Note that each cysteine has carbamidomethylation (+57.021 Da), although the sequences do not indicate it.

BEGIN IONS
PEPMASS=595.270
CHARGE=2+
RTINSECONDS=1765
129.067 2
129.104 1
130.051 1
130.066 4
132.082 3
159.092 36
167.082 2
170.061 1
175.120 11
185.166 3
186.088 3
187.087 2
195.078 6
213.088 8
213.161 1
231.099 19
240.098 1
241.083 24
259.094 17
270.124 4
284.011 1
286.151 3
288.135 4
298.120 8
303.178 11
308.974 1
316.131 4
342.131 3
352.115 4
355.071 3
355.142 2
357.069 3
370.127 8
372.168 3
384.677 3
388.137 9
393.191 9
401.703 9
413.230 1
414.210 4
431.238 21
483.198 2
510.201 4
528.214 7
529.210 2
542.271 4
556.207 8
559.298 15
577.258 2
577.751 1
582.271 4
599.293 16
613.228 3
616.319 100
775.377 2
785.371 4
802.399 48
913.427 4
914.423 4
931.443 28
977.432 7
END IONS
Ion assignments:
mz,ion
175.12,y1 +R
303.18,y2 +Q
431.24,y3 +Q
559.30,y4 +Q
616.32,y5 +G
802.40,y6 +W
401.70,y6++
931.44,y7 +E
259.09,b2 +EE
388.14,b3 +E
286.15,y2-NH3
413.23,y3-H2O
414.21,y3-NH3
542.27,y4-NH3
599.29,y5-NH3
785.37,y6-NH3
393.19,y6-NH3++
913.43,y7-H2O
914.42,y7-NH3
241.08,b2-H2O
370.13,b3-H2O
556.21,b4-H2O
613.23,b5-H2O
231.10,a2
186.09,internal GQ
288.14,internal EW-CO
298.12,internal EW-H2O
316.13,internal EW
372.17,internal WGQ
159.09,W immonium
Sequence: EEEWGQQQR [99%]
Modifications: none
Calculated monoisotopic mass: 1188.5160 Da
Backbone bonds with an ion: 7 of 8
Protein's organism: Homo sapiens
Observed mass: 1188.525 Da

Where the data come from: This one is from Homo sapiens. Peptide fragmentation: HCD.